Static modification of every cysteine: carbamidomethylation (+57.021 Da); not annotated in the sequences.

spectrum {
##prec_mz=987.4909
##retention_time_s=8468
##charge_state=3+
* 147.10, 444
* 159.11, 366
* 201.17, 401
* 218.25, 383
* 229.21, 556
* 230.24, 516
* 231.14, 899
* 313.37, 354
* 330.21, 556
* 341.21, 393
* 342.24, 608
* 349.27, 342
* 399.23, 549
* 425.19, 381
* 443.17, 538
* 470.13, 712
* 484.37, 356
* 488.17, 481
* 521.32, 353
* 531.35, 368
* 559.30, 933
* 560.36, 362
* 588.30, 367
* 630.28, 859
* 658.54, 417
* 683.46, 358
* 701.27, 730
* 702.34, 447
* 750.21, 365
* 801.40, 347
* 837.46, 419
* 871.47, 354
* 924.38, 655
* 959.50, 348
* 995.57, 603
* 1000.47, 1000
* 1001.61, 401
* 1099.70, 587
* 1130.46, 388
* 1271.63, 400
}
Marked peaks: {"y1 +K": 147.10, "y2 +A": 218.25, "y3 +M": 349.27, "y5 +TA": 521.32, "y8 +STQ": 837.46, "y9 +Y": 1000.47, "y10 +V": 1099.70, "y12 +TA": 1271.63, "b2 +DL": 229.21, "b3 +L": 342.24, "b4 +T": 443.17, "a2": 201.17, "y9 M+1": 1001.61}
Rank 1: DLLTQAEATMTSAVSAVTAVYSTQTAMAK, 0.90
PTMs: none; Formula: C125H210N32O46S2; Calculated mass: 2959.4518 Da; Precursor error: -0.3 ppm; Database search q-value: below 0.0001; Residues whose order the peaks leave open: D1-L2, Q5-V17, T18-A19, S22-Q24, T25-A26

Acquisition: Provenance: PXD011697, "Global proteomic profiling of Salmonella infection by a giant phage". In terms of species, the sample is from Salmonella phage SPN3US. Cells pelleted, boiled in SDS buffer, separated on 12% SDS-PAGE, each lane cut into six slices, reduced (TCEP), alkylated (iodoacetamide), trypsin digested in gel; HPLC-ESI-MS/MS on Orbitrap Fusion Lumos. Recorded for this sample: material: cells; medium: M9CA medium with glucose. Enzymatic digestion was performed using trypsin. The data come from Orbitrap Fusion Lumos. Fragment tolerance: 0.5 m/z.